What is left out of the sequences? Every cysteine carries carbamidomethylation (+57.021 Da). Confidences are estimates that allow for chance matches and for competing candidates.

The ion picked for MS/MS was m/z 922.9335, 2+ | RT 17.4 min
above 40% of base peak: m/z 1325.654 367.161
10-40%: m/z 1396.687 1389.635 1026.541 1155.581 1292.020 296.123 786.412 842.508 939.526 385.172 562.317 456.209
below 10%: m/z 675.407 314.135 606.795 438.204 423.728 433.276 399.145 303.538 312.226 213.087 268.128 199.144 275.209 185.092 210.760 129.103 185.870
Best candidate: (fo)-SPTAASM(ox)ESYTLEGTKK, 90%
Precursor mass error: +0.8 ppm
Explained intensity: 80%
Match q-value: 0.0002
Protein's organism: Chlamydomonas reinhardtii
Residues the ladder does not order: S1-P2, S6-M7, Y10-T11, G14-T15
Ions assigned: 129.103 (y1-H2O); 185.092 (a2); 213.087 (b2); 275.209 (y2); 296.123 (b3-H2O); 314.135 (b3); 367.161 (b4-H2O); 385.172 (b4); 433.276 (y4); 438.204 (b5-H2O); 456.209 (b5); 562.317 (y5); 675.407 (y6); 939.526 (y8); 1026.541 (y9); 1155.581 (y10); 1325.654 (y12-CH4SO); 1389.635 (y12); 1396.687 (y13-CH4SO)

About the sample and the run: Sample origin: Chlamydomonas reinhardtii. Sample details: material: cells, membrane-enriched pellet; treatment: UV-B; time: 16 h; medium: High Salt Medium. Protease used: trypsin. Which instrument? Q Exactive HF.